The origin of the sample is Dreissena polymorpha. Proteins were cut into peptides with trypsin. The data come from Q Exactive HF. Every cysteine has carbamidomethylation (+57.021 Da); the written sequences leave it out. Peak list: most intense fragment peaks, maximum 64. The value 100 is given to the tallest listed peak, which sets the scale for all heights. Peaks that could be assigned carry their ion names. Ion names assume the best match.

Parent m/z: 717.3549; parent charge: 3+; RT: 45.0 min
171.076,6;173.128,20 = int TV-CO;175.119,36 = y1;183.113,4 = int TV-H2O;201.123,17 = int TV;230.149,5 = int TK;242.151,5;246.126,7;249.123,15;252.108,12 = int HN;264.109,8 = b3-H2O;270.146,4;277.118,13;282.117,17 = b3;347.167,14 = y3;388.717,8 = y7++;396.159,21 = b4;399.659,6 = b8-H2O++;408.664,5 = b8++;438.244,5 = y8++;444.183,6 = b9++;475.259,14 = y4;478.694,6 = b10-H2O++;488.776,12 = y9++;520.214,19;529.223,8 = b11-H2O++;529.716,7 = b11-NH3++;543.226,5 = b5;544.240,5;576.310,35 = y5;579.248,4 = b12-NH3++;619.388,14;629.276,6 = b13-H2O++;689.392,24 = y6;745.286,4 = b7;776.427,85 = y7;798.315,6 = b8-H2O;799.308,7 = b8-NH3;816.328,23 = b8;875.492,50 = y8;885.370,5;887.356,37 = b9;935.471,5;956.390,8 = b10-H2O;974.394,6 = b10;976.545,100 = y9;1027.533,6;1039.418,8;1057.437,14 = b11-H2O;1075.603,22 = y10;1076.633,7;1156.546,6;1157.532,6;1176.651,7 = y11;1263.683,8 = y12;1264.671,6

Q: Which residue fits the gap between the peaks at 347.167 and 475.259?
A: The difference is 128.092, which corresponds to lysine (K), residue mass 128.095.

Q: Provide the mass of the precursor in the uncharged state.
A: Subtract 1.00728 from the m/z and multiply the result by 3: 2149.043 Da.

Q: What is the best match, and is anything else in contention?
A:
* SGHNFDSAASTVTVSLTKGDR | almost certain

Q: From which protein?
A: C1q domain-containing protein (DPMN_032099, A0A9D4M417), residues 97 to 117.

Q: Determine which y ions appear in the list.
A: y1, y3, y4, y5, y6, y7, y8, y9, y10, y11 and y12.

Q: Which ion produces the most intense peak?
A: At m/z 976.545 the ion is y9, which denotes the last 9 residues (TVSLTKGDR), charge 1+.

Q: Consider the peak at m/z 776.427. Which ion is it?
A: That peak, m/z 776.427, is y7: the last 7 residues (SLTKGDR), charge 1+.